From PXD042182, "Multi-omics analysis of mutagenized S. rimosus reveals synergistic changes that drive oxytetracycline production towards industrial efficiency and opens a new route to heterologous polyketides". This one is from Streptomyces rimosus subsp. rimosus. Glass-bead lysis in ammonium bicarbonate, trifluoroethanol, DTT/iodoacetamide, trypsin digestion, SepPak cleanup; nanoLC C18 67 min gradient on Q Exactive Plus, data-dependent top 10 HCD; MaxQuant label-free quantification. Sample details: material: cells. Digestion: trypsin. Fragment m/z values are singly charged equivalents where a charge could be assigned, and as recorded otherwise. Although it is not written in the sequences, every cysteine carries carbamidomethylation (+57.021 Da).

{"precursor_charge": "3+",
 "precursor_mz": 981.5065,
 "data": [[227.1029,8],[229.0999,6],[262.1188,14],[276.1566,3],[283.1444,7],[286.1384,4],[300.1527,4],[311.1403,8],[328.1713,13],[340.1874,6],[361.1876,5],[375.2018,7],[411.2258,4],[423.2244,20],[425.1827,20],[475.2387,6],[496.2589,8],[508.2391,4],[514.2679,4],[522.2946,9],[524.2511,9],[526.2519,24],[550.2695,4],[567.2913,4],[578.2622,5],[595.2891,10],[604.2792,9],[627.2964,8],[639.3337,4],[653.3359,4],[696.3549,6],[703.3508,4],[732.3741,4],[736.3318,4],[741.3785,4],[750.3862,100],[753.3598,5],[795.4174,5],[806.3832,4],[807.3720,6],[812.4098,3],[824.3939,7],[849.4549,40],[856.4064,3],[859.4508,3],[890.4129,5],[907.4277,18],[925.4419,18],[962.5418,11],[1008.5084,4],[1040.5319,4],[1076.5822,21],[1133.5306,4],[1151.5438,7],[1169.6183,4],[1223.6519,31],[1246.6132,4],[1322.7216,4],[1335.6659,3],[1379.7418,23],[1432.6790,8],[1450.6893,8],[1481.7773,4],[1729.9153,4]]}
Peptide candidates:
* YFNVAGTATPELADIGVFNIVPMVFEK [99%]
Chemical formula: C138H208N30O39S
Share of listed intensity explained: 89%
Bond coverage: 21 of 26
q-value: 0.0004
Source protein: UDP-glucose 4-epimerase (galE3, A0ABY3Z6Q0)
Species: Streptomyces rimosus
Fragment ions:
m/z 276.1566: y2
m/z 423.2244: y3
m/z 522.2946: y4
m/z 653.3359: y5
m/z 750.3862: y6
m/z 849.4549: y7
m/z 962.5418: y8
m/z 1076.5822: y9
m/z 1223.6519: y10
m/z 1322.7216: y11
m/z 1379.7418: y12
m/z 311.1403: b2
m/z 425.1827: b3
m/z 524.2511: b4
m/z 595.2891: b5
m/z 753.3598: b7
m/z 824.3939: b8
m/z 925.4419: b9
m/z 1151.5438: b11
m/z 1335.6659: b13
m/z 1450.6893: b14
m/z 732.3741: y6-H2O
m/z 795.4174: y14-H2O^2
m/z 578.2622: b5-NH3
m/z 736.3318: b7-NH3
m/z 806.3832: b8-H2O
m/z 807.3720: b8-NH3
m/z 907.4277: b9-H2O
m/z 1133.5306: b11-H2O
m/z 1246.6132: b12-H2O
m/z 1432.6790: b14-H2O
m/z 283.1444: a2
m/z 496.2589: a4
m/z 567.2913: a5
m/z 227.1029: PE internal
m/z 229.0999: PM internal
m/z 262.1188: FN internal
m/z 286.1384: DIG internal
m/z 328.1713: VPM internal
m/z 340.1874: PEL internal
m/z 361.1876: FNV internal
m/z 375.2018: FNI internal
m/z 411.2258: PELA internal
m/z 475.2387: PMVF internal
m/z 526.2519: PELAD internal
m/z 604.2792: PMVFE internal
m/z 639.3337: PELADI internal